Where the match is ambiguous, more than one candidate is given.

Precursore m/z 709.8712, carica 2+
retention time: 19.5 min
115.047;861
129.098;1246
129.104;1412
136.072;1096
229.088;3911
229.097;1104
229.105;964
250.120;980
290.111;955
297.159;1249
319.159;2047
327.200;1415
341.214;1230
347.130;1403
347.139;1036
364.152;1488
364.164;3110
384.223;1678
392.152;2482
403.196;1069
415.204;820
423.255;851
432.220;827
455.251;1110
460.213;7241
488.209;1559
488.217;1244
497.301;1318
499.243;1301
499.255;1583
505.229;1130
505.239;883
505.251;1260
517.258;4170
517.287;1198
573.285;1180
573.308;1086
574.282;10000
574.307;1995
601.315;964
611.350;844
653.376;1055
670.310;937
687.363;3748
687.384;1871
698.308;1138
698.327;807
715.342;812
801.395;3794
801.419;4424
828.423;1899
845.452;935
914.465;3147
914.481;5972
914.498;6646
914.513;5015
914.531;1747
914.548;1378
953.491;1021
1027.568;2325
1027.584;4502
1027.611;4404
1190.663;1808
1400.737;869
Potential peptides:
  GGNYLLNIGPTKDG (high, 99%)
Chemical formula: C62H99N17O21
Mass error: +5.4 ppm
Intensity explained: 44%
Cleavages seen: 9 of 13
Source protein: Tissue alpha-L-fucosidase (FUCA1, P04066)
Location: 332-345
Organism: Homo sapiens
Measured neutral mass: 1417.728 Da
Identified fragments: {"115.047": "b2", "229.097": "b3", "319.159": "y3", "327.200": "int(PTK)", "341.214": "int(LLN)", "364.164": "a4", "384.223": "int(GPTK)", "392.152": "b4", "403.196": "y4-NH3", "488.217": "b5-NH3", "499.255": "y5-H2O", "505.239": "b5", "517.258": "y5", "574.282": "y6", "601.315": "b6-NH3", "687.363": "y7", "715.342": "b7-NH3", "801.419": "y8", "828.423": "b8-NH3", "845.452": "b8", "914.498": "y9", "1027.584": "y10", "1190.663": "y11"}

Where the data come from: The biological material was derived from Homo sapiens. Sample conditions: run type: fraction series; strain: IHW09060; material: HLA-homozygous B lymphoblastoid cells; medium: RPMI with 15% fetal bovine serum and sodium pyruvate; extract: HLA-DQ-bound peptides (SPVL3 antibody affinity eluate); fraction: RP-HPLC fraction 21. The peptides were analyzed without enzymatic digestion. The data come from TripleTOF 5600.